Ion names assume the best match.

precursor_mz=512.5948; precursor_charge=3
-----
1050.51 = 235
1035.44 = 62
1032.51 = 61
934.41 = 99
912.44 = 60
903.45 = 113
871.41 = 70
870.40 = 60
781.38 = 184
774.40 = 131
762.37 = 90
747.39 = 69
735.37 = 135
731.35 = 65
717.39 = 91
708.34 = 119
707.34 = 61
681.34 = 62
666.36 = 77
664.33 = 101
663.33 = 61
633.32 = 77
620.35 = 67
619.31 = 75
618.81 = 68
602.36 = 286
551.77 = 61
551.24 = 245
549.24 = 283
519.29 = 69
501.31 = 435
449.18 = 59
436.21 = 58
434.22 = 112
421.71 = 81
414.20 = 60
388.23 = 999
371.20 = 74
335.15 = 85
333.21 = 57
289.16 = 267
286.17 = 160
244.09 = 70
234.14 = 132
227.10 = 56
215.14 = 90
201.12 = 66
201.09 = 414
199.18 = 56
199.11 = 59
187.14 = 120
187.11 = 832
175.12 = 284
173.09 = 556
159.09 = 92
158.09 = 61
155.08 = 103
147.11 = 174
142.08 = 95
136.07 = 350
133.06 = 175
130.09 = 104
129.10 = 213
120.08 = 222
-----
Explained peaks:
175.12: y1 +R
289.16: y2 +N
388.23: y3 +V
501.31: y4 +L
602.36: y5 +T
717.39: y6 +D
774.40: y7 +G
903.45: y8 +E
1050.51: y9 +F
618.81: y10++ +K(cm)
201.09: b2 +AE
633.32: b5 +VK(cm)F
762.37: b6 +E
934.41: b8 +GD
1035.44: b9 +T
158.09: y1-NH3
371.20: y3-NH3
1032.51: y9-H2O
173.09: a2
187.14: internal TL-CO
215.14: internal TL
286.17: internal VK(cm)
120.08: imm. F
619.31: y10++ isotope
Peptide: AEVK(cm)FEGDTLVNR
Certainty: medium
Other candidates: none in contention
Observed mass: 1534.763 Da

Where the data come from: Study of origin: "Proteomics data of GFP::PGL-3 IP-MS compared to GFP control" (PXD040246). The origin of the sample is Caenorhabditis elegans. Recorded for this sample: material: embryos; treatment: heat stress (26 °C); extract: GFP-Trap immunoprecipitation. Proteolysis was carried out with trypsin. Recorded with HCD fragmentation (instrument: Orbitrap Exploris 480).